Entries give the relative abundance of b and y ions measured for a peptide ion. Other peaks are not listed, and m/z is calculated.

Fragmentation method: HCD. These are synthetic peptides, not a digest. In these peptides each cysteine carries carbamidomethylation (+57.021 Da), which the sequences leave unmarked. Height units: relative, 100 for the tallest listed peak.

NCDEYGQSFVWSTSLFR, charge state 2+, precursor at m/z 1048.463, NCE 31
<peaks>
pk 175.12 32 [y(1)]
pk 275.08 67 [b(2)]
pk 322.19 15 [y(2)]
pk 390.11 40 [b(3)]
pk 435.27 11 [y(3)]
pk 519.15 52 [b(4)]
pk 522.30 20 [y(4)]
pk 623.35 19 [y(5)]
pk 682.21 10 [b(5)]
pk 710.38 61 [y(6)]
pk 739.24 4 [b(6)]
pk 867.29 7 [b(7)]
pk 896.46 100 [y(7)]
pk 995.53 38 [y(8)]
pk 1142.60 25 [y(9)]
pk 1229.63 53 [y(10)]
pk 1357.69 21 [y(11)]
pk 1414.71 72 [y(12)]
pk 1577.77 29 [y(13)]
pk 1706.82 7 [y(14)]
</peaks>

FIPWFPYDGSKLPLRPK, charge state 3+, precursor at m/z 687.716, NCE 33
<peaks>
pk 147.11 6 [y(1)]
pk 244.17 6 [y(2)]
pk 261.16 9 [b(2)]
pk 305.71 6 [y(5)^2+]
pk 362.25 2 [y(6)^2+]
pk 400.27 2 [y(3)]
pk 498.32 10 [y(9)^2+]
pk 513.35 2 [y(4)]
pk 555.84 5 [y(10)^2+]
pk 610.40 76 [y(5)]
pk 637.37 9 [y(11)^2+]
pk 685.89 100 [y(12)^2+]
pk 723.49 21 [y(6)]
pk 759.43 89 [y(13)^2+]
pk 851.58 6 [y(7)]
pk 852.47 21 [y(14)^2+]
pk 900.99 29 [y(15)^2+]
pk 938.61 2 [y(8)]
pk 995.64 16 [y(9)]
pk 1110.66 9 [y(10)]
pk 1273.73 5 [y(11)]
pk 1370.78 31 [y(12)]
pk 1517.85 6 [y(13)]
</peaks>

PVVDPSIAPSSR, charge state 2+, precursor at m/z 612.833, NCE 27
<peaks>
pk 175.12 1 [y(1)]
pk 197.13 61 [b(2)]
pk 262.15 1 [y(2)]
pk 296.20 22 [b(3)]
pk 349.18 1 [y(3)]
pk 407.72 14 [y(8)^2+]
pk 411.22 67 [b(4)]
pk 446.24 12 [y(4)]
pk 465.24 3 [y(9)^2+]
pk 508.28 2 [b(5)]
pk 514.77 1 [y(10)^2+]
pk 517.27 14 [y(5)]
pk 564.31 1 [y(11)^2+]
pk 595.31 2 [b(6)]
pk 630.36 4 [y(6)]
pk 708.39 3 [b(7)]
pk 717.39 6 [y(7)]
pk 779.43 3 [b(8)]
pk 814.44 100 [y(8)]
pk 876.48 1 [b(9)]
pk 929.47 32 [y(9)]
pk 1028.54 41 [y(10)]
pk 1127.61 4 [y(11)]
</peaks>